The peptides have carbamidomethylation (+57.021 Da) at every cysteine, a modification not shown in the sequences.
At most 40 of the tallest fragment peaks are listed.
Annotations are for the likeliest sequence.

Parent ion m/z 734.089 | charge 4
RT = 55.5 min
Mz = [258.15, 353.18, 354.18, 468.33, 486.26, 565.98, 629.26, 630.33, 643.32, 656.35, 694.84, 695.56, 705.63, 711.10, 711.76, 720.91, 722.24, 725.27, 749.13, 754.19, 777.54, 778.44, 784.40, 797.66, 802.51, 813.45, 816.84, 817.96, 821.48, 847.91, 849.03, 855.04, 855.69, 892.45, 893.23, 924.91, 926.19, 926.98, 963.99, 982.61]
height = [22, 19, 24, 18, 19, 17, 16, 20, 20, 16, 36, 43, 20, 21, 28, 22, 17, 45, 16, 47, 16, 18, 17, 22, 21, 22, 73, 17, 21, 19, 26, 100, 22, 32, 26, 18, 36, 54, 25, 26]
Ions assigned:
mz,ion
778.44,y7
847.91,y15²⁺
565.98,y15³⁺
963.99,y17²⁺
643.32,y17³⁺
711.10,y19³⁺
797.66,y21³⁺
816.84,y22³⁺
892.45,y24³⁺
926.19,y25³⁺
258.15,b3
486.26,b5
802.51,b8
855.69,b16²⁺
353.18,b4-H2O
468.33,b5-H2O
656.35,b7-H2O
784.40,b8-H2O
Plausible peptides: {"GVTLN[+0.9840]GMQGFTMGNYHWATSPSPHNAR isolated at M+1": 0.85}
Calculated monoisotopic mass: 2931.3181 Da; Explained intensity: 40%; Bonds covered: 9 of 26; Observed mass: 2932.327 Da (M+1 peak)

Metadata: Sample from Cutibacterium granulosum DSM 20700. Protein digestion was performed with trypsin. Spectra from Orbitrap Fusion Lumos, fragmentation method CID. Low-resolution MS/MS; allow 0.5 m/z on fragment masses.